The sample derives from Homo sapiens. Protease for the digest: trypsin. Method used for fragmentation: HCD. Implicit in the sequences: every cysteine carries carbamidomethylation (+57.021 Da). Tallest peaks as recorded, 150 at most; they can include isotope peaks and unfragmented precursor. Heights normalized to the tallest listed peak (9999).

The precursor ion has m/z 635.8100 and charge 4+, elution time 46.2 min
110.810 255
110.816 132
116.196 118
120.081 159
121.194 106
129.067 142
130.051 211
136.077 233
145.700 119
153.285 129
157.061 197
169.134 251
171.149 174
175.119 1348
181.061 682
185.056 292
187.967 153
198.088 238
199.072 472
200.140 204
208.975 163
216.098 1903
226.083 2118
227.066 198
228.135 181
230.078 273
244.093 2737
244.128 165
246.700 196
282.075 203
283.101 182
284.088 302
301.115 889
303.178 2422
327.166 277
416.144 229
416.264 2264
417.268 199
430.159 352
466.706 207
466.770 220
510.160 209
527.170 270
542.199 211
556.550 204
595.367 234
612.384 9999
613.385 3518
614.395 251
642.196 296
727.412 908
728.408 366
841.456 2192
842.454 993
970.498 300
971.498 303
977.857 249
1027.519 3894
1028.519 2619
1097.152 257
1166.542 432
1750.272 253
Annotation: 612.384 y5 | 1027.519 y9 | 613.385 y5 M+1 | 244.093 internal-EN | 1028.519 y9 M+1 | 303.178 y2 | 416.264 y3 | 841.456 y7 | 226.083 internal-EN-H2O | 216.098 internal-EN-CO | 175.119 y1 | 842.454 y7 M+1 | 727.412 y6 | 301.115 internal-NEG | 728.408 y6 M+1 | 430.159 internal-ENEG | 971.498 y8 M+1 | 970.498 y8 | 230.078 internal-ND | 416.144 internal-GEND | 417.268 y3 M+1
Matches:
#1 LRN(deam)IELICQENEGENDPVLQR	35%
#2 LRNIELICQ(deam)ENEGENDPVLQR	25%
#3 LRNIELICQEN(deam)EGENDPVLQR	20%
#4 LRNIELICQENEGENDPVLQR with an M+1 precursor	10%
Protein: Microtubule-associated protein RP/EB family member 1 (MAPRE1, Q15691)
Protein positions: 221-241
Protein's organism: Homo sapiens